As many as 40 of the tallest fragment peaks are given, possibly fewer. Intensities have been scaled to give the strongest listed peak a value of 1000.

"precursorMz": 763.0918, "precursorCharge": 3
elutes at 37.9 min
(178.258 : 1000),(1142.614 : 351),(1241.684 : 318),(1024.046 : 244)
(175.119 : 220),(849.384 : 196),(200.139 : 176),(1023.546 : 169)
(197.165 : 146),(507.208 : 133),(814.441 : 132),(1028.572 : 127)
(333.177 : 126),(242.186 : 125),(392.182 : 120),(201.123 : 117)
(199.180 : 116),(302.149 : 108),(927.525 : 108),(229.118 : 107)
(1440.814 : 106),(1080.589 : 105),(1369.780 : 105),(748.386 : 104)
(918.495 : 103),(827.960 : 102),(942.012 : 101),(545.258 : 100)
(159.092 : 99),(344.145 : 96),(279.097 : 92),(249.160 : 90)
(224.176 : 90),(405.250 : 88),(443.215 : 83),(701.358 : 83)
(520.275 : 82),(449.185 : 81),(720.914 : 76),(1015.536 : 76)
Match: KLYDIDVAKVNTLIRPDGEK (very strong, 99%)
Modifications: none
Molecular formula: C102H171N27O32
Mass error: -2.1 ppm
Matched intensity: 63%
Bonds covered: 15 of 19
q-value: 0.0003
Taxon: Homo sapiens
Observed mass: 2286.254 Da
Order not fixed by the main ion series: K1-L2, P16-D17, G18-K20
Labelled peaks: y3 (333.18), y5 (545.26), y6 (701.36), y7 (814.44), y8 (927.53), y9 (1028.57), y10 (1142.61), y11 (1241.68), y12 (1369.78), y13 (1440.81), y13²⁺ (720.91), y15²⁺ (827.96), y17²⁺ (942.01), y18²⁺ (1023.55), b2 (242.19), b3 (405.25), b4 (520.28), b6 (748.39), b8 (918.50), b2-H2O (224.18), int. AK (200.14), int. DI-CO (201.12), int. DI (229.12), int. YD (279.10), int. DID (344.15), int. LYD (392.18), int. DIDV (443.22), int. YDID (507.21), y18²⁺ M+1 (1024.05)

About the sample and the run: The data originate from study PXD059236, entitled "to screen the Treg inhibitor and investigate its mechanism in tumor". Sample source (organism): Homo sapiens. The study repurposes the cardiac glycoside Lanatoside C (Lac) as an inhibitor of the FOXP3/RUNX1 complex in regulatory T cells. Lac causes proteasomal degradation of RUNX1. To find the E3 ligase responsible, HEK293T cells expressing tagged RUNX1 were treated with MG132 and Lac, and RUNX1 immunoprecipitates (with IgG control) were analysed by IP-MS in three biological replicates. Sample conditions: strain: HEK293T expressing RUNX1-Clu-Myc; genotype: overexpression of RUNX1-Clu-Myc; treatment: MG132 then Lanatoside C; dose: MG132 5 µM; time: MG132 1 h, then Lanatoside C 6 h. The digesting enzyme was trypsin. Mass spectrometer: Orbitrap Fusion Lumos. Fragmentation method: HCD.